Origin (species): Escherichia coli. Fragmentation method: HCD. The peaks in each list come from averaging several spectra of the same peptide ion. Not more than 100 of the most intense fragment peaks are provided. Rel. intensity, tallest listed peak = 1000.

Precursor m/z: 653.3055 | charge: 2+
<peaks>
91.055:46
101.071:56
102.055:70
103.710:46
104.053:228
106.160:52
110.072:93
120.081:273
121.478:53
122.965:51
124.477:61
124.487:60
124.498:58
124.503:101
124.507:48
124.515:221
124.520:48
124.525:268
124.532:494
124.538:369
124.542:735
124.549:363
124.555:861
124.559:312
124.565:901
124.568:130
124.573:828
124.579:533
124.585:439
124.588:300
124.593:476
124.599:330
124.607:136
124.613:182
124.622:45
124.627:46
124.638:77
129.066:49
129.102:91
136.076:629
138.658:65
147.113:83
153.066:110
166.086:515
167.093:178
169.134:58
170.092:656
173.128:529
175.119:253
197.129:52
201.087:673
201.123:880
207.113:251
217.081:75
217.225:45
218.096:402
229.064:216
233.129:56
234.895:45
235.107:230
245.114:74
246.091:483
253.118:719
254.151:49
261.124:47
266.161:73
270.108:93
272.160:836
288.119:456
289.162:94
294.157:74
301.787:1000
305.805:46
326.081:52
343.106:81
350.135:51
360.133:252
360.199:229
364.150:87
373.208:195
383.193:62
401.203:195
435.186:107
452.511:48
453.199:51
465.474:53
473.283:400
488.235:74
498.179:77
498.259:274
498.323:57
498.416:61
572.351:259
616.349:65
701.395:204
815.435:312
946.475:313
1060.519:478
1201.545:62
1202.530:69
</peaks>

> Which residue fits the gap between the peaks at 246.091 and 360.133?
The difference is 114.042, which corresponds to asparagine (N), residue mass 114.043.

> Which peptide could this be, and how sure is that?
* NMNMNEVLANR 99%

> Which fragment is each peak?
  102.055 immonium E
  104.053 immonium M
  175.119 y1
  218.096 a2
  229.064 b2-NH3
  246.091 b2
  289.162 y2
  343.106 b3-NH3
  360.133 b3
  360.199 y3
  473.283 y4
  572.351 y5
  701.395 y6
  815.435 y7
  946.475 y8
  1060.519 y9

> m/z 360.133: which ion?
m/z 360.133 is assigned as b3, that is, the first 3 residues (NMN), charge 1+.

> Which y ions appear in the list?
y1, y2, y3, y4, y5, y6, y7, y8 and y9.

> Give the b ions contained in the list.
b2 and b3.